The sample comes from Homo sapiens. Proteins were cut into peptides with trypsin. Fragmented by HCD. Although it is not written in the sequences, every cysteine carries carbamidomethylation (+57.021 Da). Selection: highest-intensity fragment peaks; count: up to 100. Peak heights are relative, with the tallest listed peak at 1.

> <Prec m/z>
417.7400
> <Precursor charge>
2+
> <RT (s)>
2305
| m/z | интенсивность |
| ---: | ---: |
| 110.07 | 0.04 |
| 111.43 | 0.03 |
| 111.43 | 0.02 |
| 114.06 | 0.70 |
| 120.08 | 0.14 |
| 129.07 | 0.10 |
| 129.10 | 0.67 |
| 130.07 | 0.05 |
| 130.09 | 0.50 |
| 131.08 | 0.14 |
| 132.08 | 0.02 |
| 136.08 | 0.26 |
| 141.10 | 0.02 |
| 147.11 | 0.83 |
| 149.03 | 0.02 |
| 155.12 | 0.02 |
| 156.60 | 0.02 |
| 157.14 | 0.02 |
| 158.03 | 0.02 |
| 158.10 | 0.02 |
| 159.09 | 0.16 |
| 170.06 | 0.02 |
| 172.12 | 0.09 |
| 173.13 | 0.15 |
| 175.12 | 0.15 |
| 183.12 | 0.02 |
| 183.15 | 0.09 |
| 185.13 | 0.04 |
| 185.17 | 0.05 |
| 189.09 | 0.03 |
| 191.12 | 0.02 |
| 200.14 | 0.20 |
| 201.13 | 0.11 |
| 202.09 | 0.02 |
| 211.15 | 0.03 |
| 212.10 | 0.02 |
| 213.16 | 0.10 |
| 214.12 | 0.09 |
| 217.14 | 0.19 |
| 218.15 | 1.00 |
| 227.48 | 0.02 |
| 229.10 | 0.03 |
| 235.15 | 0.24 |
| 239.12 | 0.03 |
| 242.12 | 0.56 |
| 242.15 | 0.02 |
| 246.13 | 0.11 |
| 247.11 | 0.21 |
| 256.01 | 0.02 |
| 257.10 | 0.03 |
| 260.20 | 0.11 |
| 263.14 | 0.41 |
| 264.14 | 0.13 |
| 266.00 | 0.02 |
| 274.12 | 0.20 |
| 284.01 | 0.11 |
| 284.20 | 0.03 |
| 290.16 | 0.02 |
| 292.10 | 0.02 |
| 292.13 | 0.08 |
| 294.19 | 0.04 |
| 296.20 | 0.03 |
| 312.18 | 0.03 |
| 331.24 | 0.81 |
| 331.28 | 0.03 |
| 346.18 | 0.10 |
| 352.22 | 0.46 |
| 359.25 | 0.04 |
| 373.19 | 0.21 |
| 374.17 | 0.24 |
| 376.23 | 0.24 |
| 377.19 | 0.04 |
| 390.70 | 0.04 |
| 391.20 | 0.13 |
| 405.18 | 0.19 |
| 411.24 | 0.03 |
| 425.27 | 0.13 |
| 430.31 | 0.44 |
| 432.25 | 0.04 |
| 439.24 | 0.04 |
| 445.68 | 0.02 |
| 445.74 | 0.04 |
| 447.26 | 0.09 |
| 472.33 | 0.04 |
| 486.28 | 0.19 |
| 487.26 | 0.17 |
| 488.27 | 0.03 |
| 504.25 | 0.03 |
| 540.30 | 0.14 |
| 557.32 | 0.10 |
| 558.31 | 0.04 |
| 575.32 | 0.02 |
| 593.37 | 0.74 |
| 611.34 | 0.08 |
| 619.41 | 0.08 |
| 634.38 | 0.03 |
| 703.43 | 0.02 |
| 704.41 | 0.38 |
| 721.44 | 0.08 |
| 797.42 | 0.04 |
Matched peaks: y1 +K (147.11) | y2 +A (218.15) | y3 +L (331.24) | y4 +V (430.31) | y5 +Y (593.37) | y6 +Q (721.44) | b1 +[Acetyl]-A (114.06) | b2 +Q (242.12) | b3 +Y (405.18) | b4 +V (504.25) | y1-H2O (129.10) | y1-NH3 (130.09) | y2-H2O (200.14) | y2-NH3 (201.13) | y6-NH3 (704.41) | a2 (214.12) | a3 (377.19) | LA-CO internal (157.14) | LA internal (185.13) | VL-CO internal (185.17) | VL internal (213.16) | YV-CO internal (235.15) | YV internal (263.14) | VLA internal (284.20) | QY internal (292.13) | YVL internal (376.23) | QYV internal (391.20) | YVLA internal (447.26) | Imm-Y (136.08)
What it could be:
* [Acetyl]-AQYVLAK [0.90]
Precursor mass error: +0.9 ppm | Intensity explained: 63% | Protein: THUMP domain-containing protein 1 (THUMPD1, Q9NXG2) | Protein positions: 20-26 | Precursor neutral mass: 833.465 Da